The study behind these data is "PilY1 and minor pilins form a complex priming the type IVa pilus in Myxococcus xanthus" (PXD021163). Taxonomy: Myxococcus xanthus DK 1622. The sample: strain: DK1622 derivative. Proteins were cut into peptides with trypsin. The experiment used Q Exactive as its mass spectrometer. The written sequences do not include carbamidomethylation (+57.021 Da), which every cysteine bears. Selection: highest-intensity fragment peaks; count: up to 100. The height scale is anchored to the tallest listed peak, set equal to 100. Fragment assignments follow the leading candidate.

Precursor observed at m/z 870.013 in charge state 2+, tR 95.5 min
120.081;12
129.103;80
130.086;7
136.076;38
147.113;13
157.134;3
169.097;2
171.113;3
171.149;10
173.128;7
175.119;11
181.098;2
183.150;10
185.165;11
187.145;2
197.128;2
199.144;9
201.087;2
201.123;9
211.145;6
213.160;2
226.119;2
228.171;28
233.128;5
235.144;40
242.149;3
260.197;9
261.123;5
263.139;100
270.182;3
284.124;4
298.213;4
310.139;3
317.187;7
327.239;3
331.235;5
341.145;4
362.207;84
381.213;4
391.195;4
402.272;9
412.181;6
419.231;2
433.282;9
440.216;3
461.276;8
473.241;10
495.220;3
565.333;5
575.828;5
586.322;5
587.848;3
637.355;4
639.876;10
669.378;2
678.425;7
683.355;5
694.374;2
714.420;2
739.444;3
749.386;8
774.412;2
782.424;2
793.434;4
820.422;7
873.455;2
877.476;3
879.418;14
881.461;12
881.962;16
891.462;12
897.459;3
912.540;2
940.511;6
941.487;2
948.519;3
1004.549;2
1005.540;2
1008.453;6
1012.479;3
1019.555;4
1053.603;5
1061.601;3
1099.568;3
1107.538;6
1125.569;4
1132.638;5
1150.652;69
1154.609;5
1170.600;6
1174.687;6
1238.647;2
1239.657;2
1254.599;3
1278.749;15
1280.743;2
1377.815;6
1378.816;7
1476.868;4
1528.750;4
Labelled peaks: 147.11 [y1 +K], 260.20 [y2 +I], 331.24 [y3 +A], 402.27 [y4 +A], 565.33 [y5 +Y], 678.43 [y6 +L], 940.51 [y8 +FD], 1053.60 [y9 +I], 1150.65 [y10 +P], 575.83 [y10++], 1278.75 [y11 +K], 639.88 [y11++], 1377.82 [y12 +V], 263.14 [b2 +YV], 362.21 [b3 +V], 461.28 [b4 +V], 1061.60 [b9], 1174.69 [b10 +L], 587.85 [b10++], 669.38 [b11++ +Y], 129.10 [y1-H2O], 130.09 [y1-NH3], 1132.64 [y10-H2O], 235.14 [a2], 433.28 [a4], 171.15 [int VV-CO], 183.15 [int PI-CO], 199.14 [int VV], 211.15 [int PI], 228.17 [int VK], 298.21 [int VVV], 327.24 [int VVK], 419.23 [int LYAA], 473.24 [int PIFD], 586.32 [int PIFDL], 749.39 [int PIFDLY], 120.08 [immonium F], 136.08 [immonium Y], 1378.82 [y12 iso1]
Candidates, best first: {"YVVVKPIFDLYAAIK": "high, 99%"}
Mods: none | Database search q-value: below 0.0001 | Source protein: Alkaline phosphatase (MXAN_1389, Q1DCH7) | Residues the ladder does not order: Y1-V2, F8-D9